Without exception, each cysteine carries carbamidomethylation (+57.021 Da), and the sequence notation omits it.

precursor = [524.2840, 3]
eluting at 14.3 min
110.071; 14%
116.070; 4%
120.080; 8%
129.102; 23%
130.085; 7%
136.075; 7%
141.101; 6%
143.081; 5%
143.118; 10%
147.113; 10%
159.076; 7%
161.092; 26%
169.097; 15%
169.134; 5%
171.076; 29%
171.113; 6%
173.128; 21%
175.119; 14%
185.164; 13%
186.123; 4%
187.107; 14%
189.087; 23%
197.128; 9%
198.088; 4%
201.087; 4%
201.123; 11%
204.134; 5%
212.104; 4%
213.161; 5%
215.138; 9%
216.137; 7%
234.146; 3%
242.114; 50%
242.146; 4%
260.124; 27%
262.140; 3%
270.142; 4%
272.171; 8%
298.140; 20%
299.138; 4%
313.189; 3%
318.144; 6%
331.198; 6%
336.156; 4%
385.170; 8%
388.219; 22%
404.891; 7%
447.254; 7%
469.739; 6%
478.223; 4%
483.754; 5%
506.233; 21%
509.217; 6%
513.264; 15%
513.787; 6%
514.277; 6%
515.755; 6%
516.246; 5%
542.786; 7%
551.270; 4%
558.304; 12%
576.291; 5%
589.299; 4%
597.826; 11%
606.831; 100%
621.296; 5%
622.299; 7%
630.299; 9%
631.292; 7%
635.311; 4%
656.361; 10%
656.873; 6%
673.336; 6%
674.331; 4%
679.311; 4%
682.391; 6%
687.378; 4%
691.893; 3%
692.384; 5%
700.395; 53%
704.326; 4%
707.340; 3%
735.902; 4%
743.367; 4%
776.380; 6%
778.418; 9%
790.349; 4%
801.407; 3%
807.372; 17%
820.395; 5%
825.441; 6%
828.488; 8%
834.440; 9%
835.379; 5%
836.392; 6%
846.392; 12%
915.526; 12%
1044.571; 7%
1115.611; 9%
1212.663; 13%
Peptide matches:
#1 TSAVPAESKPSKPSGK - 0.99
PTMs: none; Theoretical neutral mass: 1569.8362 Da; Explained intensity: 60%; Cleavages seen: 11 of 15; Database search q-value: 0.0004; Observed mass: 1569.830 Da; Cleavage: one end was not made by the enzyme; Order not fixed by the main ion series: T1-S2, P10-K12, P13-S14
What each peak is: {"147.113": "y1", "204.134": "y2", "388.219": "y4", "700.395": "y7", "828.488": "y8", "915.526": "y9", "1044.571": "y10", "1115.611": "y11", "558.304": "y11(2+)", "1212.663": "y12", "606.831": "y12(2+)", "656.361": "y13(2+)", "691.893": "y14(2+)", "189.087": "b2", "260.124": "b3", "743.367": "b8", "129.102": "y1-H2O", "130.085": "y1-NH3", "186.123": "y2-H2O", "187.107": "y2-NH3", "682.391": "y7-H2O", "513.787": "y10-H2O(2+)", "514.277": "y10-NH3(2+)", "597.826": "y12-H2O(2+)", "171.076": "b2-H2O", "242.114": "b3-H2O", "161.092": "a2", "141.101": "int PA-CO", "143.118": "int AV-CO", "159.076": "int SA", "169.097": "int PA", "169.134": "int VP-CO", "171.113": "int AV", "197.128": "int VP", "201.087": "int AE", "298.140": "int PAE", "313.189": "int SKP", "385.170": "int PAES", "513.264": "int PAESK"}

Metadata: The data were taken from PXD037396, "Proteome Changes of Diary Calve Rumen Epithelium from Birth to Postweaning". Sample from Bos taurus. The sample: strain: Holstein; material: rumen epithelium. The enzyme used for digestion was trypsin. Measured on Q Exactive HF (HCD).